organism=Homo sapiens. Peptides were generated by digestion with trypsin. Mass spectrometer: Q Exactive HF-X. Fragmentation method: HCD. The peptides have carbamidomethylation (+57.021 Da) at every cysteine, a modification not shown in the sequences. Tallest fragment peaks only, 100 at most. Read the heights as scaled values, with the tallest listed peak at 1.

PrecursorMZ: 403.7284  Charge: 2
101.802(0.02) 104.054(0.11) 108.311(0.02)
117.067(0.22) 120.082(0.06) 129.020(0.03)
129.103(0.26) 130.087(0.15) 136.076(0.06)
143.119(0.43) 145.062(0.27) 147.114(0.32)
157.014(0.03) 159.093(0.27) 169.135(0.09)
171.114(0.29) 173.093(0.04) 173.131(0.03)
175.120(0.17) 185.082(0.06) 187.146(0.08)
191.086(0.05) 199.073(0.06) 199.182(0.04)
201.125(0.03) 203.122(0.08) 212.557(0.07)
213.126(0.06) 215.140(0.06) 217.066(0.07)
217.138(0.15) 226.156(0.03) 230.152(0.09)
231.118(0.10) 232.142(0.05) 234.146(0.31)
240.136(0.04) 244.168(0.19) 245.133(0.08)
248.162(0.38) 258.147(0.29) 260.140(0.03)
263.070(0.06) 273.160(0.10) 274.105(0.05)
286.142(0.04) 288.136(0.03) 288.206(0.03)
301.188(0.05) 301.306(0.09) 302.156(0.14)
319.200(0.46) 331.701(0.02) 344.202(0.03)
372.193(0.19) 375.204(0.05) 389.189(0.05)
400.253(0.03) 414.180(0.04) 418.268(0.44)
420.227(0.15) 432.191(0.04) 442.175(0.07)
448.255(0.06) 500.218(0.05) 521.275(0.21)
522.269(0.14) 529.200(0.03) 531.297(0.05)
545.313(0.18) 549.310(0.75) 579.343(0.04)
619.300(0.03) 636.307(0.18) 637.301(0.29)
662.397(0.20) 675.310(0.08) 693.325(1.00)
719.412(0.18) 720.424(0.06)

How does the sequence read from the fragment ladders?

Charge 2+ and m/z 403.7284 put the neutral mass of the precursor at 805.442 Da.

The y ions, taken from the C-terminus, build up from water plus a proton (19.018):
y1 147.114: +128.096 = K
y2 248.162: +101.048 = T
y3 319.200: +71.038 = A
y4 418.268: +99.068 = V
y5 549.310: +131.042 = M
y6 662.397: +113.087 = L/I
y7 719.412: +57.015 = G
Last y ion to MH+: 87.04 = S

b-ion ladder, read starting at the N-terminus, from a single proton (1.007):
b2 145.062: +144.055 = possibly G + S (order not shown)
b3 258.147: +113.085 = L/I
b4 389.189: +131.042 = M

Calculated mass 805.437 Da; matched peptide SGLMVATK. The steps do not tell L from I, so the letters chosen there are not shown by the ladders.

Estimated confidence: 99%
Fragment ions: M immonium (104.054), a2 (117.067), y1-H2O (129.103), y1-NH3 (130.087), b2 (145.062), y1 (147.114), y4-NH3²⁺ (201.125), a3 (230.152), b3-H2O (240.136), y2 (248.162), b3 (258.147), y3-H2O (301.188), internal GLM (302.156), y3 (319.200), y6²⁺ (331.701), internal LMV (344.202), b4 (389.189), y4 (418.268), y5-H2O (531.297), y5 (549.310), y6 (662.397), y7 (719.412)